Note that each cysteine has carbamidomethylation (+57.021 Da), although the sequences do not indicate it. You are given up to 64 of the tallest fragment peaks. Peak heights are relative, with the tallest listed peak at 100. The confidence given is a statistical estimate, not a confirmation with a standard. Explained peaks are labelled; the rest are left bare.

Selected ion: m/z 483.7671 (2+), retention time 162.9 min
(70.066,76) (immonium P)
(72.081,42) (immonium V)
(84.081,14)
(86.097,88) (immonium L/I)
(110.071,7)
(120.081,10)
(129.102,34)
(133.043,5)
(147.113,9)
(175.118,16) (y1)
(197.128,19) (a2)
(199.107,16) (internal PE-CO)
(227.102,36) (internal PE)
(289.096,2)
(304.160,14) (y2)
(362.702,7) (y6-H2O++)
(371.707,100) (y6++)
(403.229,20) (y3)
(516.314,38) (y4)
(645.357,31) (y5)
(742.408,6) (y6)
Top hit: [-17.0265]-QLPELVER - very high
PTMs: cyclisation to pyroglutamate on the N-terminus | Mass error: +1.5 ppm | Matched intensity: 86% | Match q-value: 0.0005 | Taxon: Pseudomonas putida | Measured neutral mass: 965.520 Da | Stretches of unproven order: Q1-L2

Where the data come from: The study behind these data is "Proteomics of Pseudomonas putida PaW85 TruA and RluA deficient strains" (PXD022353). The sample was obtained from Pseudomonas putida KT2440. Experimental condition: strain: PaW85 (KT2440 isogenic); material: whole cells; genotype: wild type; medium: M9 glucose + casamino acids; time: mid-log phase. Enzymatic digestion was performed using trypsin. Instrument = LTQ Orbitrap XL.